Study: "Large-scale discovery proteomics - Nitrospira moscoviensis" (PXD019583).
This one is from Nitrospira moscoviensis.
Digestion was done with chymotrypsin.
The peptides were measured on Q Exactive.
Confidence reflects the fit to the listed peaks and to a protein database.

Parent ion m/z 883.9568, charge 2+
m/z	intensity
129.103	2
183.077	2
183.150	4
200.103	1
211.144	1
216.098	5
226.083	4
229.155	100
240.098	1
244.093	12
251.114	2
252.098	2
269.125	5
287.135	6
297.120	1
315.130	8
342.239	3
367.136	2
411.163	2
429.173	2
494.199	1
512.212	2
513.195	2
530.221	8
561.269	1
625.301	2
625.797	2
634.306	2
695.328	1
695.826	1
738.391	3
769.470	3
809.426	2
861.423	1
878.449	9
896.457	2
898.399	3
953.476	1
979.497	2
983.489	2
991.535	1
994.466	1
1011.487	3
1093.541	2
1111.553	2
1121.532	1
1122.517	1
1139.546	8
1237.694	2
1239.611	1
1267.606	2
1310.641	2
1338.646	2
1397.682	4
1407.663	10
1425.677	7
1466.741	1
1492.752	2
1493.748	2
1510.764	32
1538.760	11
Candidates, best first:
1) [+27.9949]-TNANTPDRLQQASLPL: 0.80
Peak annotations: [(200.10, "int. QA"), (211.14, "y2-H2O"), (216.10, "a2"), (226.08, "b2-H2O"), (229.16, "y2"), (244.09, "b2"), (287.14, "a3"), (297.12, "b3-H2O"), (315.13, "b3"), (342.24, "y3"), (411.16, "b4-H2O"), (429.17, "b4"), (512.21, "b5-H2O"), (513.20, "b5-NH3"), (530.22, "b5"), (561.27, "b10-H2O²⁺"), (625.30, "b11-H2O²⁺"), (625.80, "b11-NH3²⁺"), (634.31, "b11²⁺"), (738.39, "int. PDRLQQ"), (898.40, "b8"), (983.49, "a9"), (994.47, "b9-NH3"), (1011.49, "b9"), (1111.55, "a10"), (1121.53, "b10-H2O"), (1122.52, "b10-NH3"), (1139.55, "b10"), (1237.69, "y11"), (1239.61, "a11"), (1267.61, "b11"), (1310.64, "a12"), (1338.65, "b12"), (1397.68, "a13"), (1407.66, "b13-H2O"), (1425.68, "b13"), (1510.76, "a14"), (1538.76, "b14")]